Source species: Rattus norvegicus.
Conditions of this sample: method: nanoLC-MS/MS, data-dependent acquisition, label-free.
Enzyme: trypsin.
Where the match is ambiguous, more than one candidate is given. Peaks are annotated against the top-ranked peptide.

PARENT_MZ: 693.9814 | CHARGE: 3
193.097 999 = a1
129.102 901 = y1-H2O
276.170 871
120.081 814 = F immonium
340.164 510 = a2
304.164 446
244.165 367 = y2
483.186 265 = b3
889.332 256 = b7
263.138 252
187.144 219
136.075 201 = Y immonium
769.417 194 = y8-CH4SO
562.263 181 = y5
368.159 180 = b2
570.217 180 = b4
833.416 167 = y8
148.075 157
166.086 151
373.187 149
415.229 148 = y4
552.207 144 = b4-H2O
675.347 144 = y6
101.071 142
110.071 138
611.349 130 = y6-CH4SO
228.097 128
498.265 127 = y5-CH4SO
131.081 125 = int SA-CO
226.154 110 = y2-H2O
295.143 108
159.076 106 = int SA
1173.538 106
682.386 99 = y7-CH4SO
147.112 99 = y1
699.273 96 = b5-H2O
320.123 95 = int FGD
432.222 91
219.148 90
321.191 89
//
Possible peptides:
#1 (+57.02)-YFDSFGDLSSASAIM(+15.99)GNPK	75%
#2 anything else	25%
Precursor neutral mass: 2078.922 Da